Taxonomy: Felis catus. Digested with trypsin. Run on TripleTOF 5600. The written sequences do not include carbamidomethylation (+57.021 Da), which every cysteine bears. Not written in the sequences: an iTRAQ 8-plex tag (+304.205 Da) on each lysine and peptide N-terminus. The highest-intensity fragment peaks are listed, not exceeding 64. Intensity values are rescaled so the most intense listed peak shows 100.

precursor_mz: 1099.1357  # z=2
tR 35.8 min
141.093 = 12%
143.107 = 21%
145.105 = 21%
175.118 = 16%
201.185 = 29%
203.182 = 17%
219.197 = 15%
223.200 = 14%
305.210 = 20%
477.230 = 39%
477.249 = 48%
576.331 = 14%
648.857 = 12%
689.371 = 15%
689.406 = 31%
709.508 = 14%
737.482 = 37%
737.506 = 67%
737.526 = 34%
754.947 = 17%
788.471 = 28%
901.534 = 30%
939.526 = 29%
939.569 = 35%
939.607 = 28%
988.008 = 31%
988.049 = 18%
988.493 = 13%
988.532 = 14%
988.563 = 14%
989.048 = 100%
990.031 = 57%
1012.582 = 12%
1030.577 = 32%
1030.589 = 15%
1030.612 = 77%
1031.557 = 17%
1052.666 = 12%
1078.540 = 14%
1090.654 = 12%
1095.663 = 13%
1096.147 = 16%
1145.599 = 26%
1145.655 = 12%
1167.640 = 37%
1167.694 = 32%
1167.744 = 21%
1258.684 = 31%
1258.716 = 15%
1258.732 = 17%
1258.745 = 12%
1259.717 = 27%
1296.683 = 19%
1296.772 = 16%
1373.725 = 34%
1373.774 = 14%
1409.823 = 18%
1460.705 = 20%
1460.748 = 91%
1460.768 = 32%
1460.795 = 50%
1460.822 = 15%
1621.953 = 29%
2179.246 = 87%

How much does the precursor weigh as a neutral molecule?
(m/z − 1.00728) × 2 = 2196.257 Da.

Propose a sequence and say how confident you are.
KSDIDEIVLVGGSTR
P(correct): 99%

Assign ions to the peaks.
175.118 y1+; 305.210 whole tag; 477.249 y5+; 689.406 y7+; 709.508 a1+; 737.506 b1+; 754.947 b8++; 788.471 y8+; 901.534 y9+; 939.569 b3+; 1012.582 y10-H2O+; 1030.589 y10+; 1052.666 b4+; 1145.599 y11+; 1167.694 b5+; 1258.684 y12+; 1373.725 y13+; 1409.823 b7+; 1460.768 y14+; 1621.953 b9+

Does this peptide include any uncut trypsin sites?
Cleavage did not occur after K1; the total is 1.

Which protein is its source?
78 kDa glucose-regulated protein (HSPA5, A0ABI7ZXH2), residues 353 to 367.